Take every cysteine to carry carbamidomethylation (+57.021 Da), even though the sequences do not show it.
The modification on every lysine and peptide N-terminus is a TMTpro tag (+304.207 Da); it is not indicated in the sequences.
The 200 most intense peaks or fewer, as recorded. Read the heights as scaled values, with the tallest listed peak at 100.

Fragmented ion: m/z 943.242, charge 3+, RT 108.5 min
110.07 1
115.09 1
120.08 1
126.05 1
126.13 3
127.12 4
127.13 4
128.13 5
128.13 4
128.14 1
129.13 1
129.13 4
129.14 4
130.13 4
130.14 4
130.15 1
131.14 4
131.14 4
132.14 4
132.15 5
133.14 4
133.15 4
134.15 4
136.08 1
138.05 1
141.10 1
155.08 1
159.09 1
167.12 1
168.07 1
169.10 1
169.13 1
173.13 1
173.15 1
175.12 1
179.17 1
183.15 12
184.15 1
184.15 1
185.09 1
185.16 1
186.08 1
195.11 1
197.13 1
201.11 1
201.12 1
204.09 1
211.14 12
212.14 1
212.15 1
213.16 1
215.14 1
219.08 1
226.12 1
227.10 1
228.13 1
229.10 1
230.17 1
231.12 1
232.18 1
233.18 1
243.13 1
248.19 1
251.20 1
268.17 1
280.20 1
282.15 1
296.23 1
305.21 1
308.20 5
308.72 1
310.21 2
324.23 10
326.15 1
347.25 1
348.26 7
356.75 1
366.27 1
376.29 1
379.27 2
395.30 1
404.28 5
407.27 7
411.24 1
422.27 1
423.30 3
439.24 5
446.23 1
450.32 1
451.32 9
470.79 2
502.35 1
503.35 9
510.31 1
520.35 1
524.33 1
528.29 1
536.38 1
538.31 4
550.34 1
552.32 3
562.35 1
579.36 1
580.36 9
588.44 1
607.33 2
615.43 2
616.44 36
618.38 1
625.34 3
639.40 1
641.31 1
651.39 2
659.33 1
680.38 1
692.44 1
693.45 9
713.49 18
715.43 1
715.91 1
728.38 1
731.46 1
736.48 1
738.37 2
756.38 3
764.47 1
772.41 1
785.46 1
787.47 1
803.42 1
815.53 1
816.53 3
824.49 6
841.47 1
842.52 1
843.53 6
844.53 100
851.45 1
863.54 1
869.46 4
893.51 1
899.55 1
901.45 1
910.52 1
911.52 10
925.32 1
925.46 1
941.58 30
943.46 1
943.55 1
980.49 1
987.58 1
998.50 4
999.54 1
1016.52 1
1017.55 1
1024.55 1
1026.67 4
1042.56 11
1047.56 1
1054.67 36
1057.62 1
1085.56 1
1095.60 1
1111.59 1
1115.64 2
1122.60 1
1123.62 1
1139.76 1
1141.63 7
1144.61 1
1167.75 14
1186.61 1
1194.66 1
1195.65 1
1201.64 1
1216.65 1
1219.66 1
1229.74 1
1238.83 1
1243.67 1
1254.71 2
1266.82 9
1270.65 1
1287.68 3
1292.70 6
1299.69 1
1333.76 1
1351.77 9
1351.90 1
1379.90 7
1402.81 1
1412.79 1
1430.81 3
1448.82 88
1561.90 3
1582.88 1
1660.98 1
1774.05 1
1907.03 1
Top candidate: VVLPMPILVLPPIVMSMLEK (confidence 99%)
Modifications: only the fixed ones
Elemental formula: C121[13C]14H233N23[15N]4O30S3
Monoisotopic mass: 2826.7050 Da
Explained intensity: 86%
Bonds covered: 19 of 19
Observed mass: 2826.704 Da
Order not shown by the fragments: none
Fragment annotation:
* 126.13 = reporter ion
* 127.12 = reporter ion
* 127.13 = reporter ion
* 128.13 = reporter ion
* 128.13 = reporter ion
* 128.14 = reporter ion
* 129.13 = reporter ion
* 129.13 = reporter ion
* 129.14 = reporter ion
* 130.13 = reporter ion
* 130.14 = reporter ion
* 130.15 = reporter ion
* 131.14 = reporter ion
* 131.14 = reporter ion
* 132.14 = reporter ion
* 132.15 = reporter ion
* 133.14 = reporter ion
* 133.15 = reporter ion
* 134.15 = reporter ion
* 167.12 = int(PP-CO)
* 183.15 = int(LP-CO)
* 184.15 = int(LP-CO) isotope
* 185.16 = int(VL-CO)
* 195.11 = int(PP)
* 201.11 = int(PM-CO)
* 211.14 = int(LP)
* 212.15 = int(LP) isotope
* 213.16 = int(VL)
* 215.14 = int(LE-CO)
* 219.08 = int(MS)
* 229.10 = int(PM)
* 231.12 = int(VM)
* 243.13 = int(LE)
* 305.21 = whole tag
* 308.20 = int(LPP)
* 310.21 = int(VLP)
* 324.23 = int(PIL)
* 326.15 = int(PMP)
* 376.29 = a1
* 404.28 = b1
* 407.27 = int(VLPP)
* 423.30 = int(PILV)
* 439.24 = int(LPMP)
* 451.32 = y1
* 503.35 = b2
* 528.29 = int(PIVMS)
* 536.38 = int(PILVL)
* 538.31 = int(PPIVM)
* 552.32 = int(PMPIL)
* 562.35 = y2-H2O
* 580.36 = y2
* 588.44 = a3
* 616.44 = b3
* 625.34 = int(PPIVMS)
* 651.39 = int(PMPILV)
* 659.33 = int(PIVMSM)
* 693.45 = y3
* 713.49 = b4
* 715.91 = y10-H2O++
* 816.53 = a5
* 824.49 = y4
* 844.53 = b5
* 893.51 = y5-H2O
* 911.52 = y5
* 941.58 = b6
* 1024.55 = y6-H2O
* 1026.67 = a7
* 1042.56 = y6
* 1054.67 = b7
* 1123.62 = y7-H2O
* 1139.76 = a8
* 1141.63 = y7
* 1167.75 = b8
* 1238.83 = a9
* 1254.71 = y8
* 1266.82 = b9
* 1333.76 = y9-H2O
* 1351.77 = y9
* 1351.90 = a10
* 1379.90 = b10
* 1430.81 = y10-H2O
* 1448.82 = y10
* 1561.90 = y11
* 1660.98 = y12
* 1774.05 = y13

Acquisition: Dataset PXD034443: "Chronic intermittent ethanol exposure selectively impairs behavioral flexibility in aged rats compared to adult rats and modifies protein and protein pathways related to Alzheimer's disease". The sample derives from Rattus norvegicus. Experimental condition: material: hippocampus; time: young adult (8 weeks old at start); tmt mix: ethanol gavage and water gavage rats; fraction: 16. The digestion used trypsin. Instrument = Q Exactive HF.